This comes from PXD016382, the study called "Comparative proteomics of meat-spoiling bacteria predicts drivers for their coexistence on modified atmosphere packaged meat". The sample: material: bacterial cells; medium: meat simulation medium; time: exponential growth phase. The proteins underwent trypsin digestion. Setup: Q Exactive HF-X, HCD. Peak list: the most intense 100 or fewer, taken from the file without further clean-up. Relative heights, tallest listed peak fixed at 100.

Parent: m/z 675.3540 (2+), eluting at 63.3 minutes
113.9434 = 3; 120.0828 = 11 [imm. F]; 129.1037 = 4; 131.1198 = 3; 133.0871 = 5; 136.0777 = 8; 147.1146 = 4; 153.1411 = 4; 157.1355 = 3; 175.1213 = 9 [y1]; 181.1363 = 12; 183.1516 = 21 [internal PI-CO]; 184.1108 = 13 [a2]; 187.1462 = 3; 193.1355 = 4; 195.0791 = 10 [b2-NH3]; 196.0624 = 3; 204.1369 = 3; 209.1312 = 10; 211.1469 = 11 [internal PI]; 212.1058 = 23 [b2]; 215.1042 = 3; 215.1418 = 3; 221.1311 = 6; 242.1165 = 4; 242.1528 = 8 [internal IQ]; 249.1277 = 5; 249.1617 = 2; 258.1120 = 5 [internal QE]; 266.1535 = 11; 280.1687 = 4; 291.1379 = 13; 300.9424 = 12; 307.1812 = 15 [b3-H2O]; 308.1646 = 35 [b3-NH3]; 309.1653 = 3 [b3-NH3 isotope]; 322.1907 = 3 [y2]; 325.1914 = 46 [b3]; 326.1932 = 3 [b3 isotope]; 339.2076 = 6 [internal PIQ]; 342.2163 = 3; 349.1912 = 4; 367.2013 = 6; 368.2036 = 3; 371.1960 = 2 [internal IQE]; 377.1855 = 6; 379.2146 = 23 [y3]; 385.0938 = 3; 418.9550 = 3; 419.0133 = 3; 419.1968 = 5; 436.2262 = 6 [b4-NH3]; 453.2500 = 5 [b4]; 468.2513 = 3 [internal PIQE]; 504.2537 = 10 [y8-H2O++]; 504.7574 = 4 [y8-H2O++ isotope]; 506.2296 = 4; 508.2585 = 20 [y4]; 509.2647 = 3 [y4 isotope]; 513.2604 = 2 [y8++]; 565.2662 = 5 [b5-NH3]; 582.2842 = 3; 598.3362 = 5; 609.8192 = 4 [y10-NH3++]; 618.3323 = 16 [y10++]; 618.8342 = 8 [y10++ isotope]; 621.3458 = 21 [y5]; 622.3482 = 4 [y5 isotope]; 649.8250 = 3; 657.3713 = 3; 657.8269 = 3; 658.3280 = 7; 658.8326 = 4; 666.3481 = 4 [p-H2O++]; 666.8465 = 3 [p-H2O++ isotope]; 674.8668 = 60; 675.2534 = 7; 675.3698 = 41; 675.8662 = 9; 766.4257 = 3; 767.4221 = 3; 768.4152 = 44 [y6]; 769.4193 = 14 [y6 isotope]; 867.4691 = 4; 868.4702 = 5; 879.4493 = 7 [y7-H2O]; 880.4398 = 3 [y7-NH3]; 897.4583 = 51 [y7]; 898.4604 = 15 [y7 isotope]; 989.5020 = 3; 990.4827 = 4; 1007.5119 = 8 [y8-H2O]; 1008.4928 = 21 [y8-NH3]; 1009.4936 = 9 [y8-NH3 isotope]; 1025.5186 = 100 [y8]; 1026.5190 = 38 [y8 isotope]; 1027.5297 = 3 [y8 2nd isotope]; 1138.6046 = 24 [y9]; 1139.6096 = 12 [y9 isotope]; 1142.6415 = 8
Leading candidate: NPIQEFIEGFR
Est. probability: 0.99
PTMs: none; Chemical formula: C62H92N16O18; Theoretical neutral mass: 1348.6776 Da; Error: +11.8 ppm; Explained intensity: 67%; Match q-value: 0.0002; Observed mass: 1348.693 Da